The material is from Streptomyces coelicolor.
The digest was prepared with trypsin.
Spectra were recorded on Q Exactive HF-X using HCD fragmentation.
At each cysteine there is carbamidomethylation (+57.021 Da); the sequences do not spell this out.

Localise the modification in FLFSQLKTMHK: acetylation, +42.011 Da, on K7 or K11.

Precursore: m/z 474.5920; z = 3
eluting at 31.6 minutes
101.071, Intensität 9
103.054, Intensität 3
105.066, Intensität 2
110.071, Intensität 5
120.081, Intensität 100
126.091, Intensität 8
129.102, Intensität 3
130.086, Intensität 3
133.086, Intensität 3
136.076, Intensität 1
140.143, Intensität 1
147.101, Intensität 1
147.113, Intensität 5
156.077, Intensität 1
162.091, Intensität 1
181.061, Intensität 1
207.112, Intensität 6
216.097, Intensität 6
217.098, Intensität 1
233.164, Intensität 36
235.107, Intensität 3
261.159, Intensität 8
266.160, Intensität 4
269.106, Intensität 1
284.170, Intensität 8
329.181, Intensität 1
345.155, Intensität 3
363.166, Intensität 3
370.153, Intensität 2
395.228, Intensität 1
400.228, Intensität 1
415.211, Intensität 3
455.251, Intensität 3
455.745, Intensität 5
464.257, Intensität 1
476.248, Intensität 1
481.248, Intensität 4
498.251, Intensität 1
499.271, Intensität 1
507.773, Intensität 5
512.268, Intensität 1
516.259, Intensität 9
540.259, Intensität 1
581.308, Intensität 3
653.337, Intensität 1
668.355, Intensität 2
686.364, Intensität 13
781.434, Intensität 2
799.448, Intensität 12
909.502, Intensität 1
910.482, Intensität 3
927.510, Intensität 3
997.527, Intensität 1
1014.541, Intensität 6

The site that agrees with y1 at 147.113, y2 at 284.170 and y4 at 516.259 is K7 and not K11. K7 bears the modification, and the peptide is FLFSQLK[Acetyl]TMHK.

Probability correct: 99%
Annotation: Imm-Q (101.07); Imm-H (110.07); Imm-F (120.08); Imm-K(ac)-NH3 (126.09); y1-H2O (129.10); y1-NH3 (130.09); y1 (147.11); int(FS-CO) (207.11); int(SQ) (216.10); int(FS-H2O) (217.10); a2 (233.16); int(FS) (235.11); b2 (261.16); y2-H2O (266.16); int(MH) (269.11); y2 (284.17); int(SQL) (329.18); int(FSQ-H2O) (345.16); int(FSQ) (363.17); int(TMH) (370.15); y6^2+ (400.23); y3 (415.21); y7-H2O^2+ (455.25); y7-NH3^2+ (455.75); y7^2+ (464.26); int(LFSQ) (476.25); y4-H2O (498.25); y8^2+ (507.77); y4 (516.26); int(K[Acetyl]TMH) (540.26); y9^2+ (581.31); y5-H2O (668.36); y5 (686.36); y6-H2O (781.43); y6 (799.45); y7-H2O (909.50); y7-NH3 (910.48); y7 (927.51); y8 (1014.54)